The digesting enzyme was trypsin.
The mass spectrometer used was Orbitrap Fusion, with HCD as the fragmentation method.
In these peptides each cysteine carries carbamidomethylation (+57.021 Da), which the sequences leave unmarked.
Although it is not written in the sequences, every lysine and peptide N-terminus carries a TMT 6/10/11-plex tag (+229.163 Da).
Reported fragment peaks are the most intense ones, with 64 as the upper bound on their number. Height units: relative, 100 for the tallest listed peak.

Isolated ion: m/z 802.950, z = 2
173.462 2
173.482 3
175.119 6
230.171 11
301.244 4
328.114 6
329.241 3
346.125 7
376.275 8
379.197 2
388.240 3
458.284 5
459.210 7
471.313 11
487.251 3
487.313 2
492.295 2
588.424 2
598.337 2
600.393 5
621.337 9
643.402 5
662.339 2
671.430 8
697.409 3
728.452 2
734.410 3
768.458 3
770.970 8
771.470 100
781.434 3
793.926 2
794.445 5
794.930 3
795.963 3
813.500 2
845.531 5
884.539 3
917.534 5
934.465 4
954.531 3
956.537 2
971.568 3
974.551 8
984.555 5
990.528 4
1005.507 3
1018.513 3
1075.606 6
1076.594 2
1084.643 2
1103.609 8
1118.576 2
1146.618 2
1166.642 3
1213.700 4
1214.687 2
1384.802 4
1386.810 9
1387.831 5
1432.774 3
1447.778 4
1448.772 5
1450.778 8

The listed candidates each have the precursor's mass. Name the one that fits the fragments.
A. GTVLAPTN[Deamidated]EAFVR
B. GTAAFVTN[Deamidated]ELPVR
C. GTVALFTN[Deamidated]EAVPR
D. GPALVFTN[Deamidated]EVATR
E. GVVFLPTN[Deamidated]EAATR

Answer: A (GTVLAPTN[Deamidated]EAFVR). Compare the matched b and y ions: 11 for A, 3 for B, 6 for C, 1 for D and 2 for E.

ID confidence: firm, 98%
Peak annotations:
- 230.17: tag ion
- 621.34: y(5)
- 671.43: b(5)
- 175.12: y(1)
- 600.39: b(4)
- 984.56: b(8)
- 934.47: y(8)
- 388.24: b(2)
- 1005.51: y(9)
- 492.30: y(4)
- 1118.58: y(10)
- 487.31: b(3)